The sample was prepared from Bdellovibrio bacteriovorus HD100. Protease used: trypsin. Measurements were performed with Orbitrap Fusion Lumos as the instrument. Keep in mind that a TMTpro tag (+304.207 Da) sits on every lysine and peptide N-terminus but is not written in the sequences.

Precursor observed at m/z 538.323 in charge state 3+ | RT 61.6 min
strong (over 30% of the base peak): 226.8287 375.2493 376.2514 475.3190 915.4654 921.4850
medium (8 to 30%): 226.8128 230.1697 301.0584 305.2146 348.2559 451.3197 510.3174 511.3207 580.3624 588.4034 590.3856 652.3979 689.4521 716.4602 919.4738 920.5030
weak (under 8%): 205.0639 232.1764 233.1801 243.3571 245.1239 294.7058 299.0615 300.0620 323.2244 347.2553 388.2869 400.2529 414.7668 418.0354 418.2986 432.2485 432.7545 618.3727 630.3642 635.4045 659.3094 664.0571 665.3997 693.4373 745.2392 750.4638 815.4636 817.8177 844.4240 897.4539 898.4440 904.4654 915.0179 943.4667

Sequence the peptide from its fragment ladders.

The 3+ precursor ion, m/z 538.323, has neutral mass 1611.947 Da.

y series, read from the C-terminus, starting from water plus a proton (19.018):
y1 451.3197: +432.3019 = K(+304.21)
y2 580.3624: +129.0427 = E
y3 693.4373: +113.0749 = L/I
y4 750.4638: +57.0265 = G
From the last y ion to the whole peptide (MH+): 862.49 = unidentified residues

Here is the b series, read from the N-terminus and starting from a proton (1.007):
b1 376.2514: +375.2441 = A with the terminal +304.21
b2 475.3190: +99.0676 = V
b3 588.4034: +113.0844 = L/I
b4 716.4602: +128.0568 = Q

From b 716.4602, y 750.4638 and the neutral mass: 147.04 = M(+15.99)

The peptide AVLQM[Oxidation]GLEK is the match, with a theoretical mass of 1611.952 Da. The ladders do not distinguish L from I.

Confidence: 99%
Interpreted peaks: 305.2146 whole tag, 348.2559 a1, 376.2514 b1, 451.3197 y1, 475.3190 b2, 580.3624 y2, 588.4034 b3, 693.4373 y3, 716.4602 b4, 750.4638 y4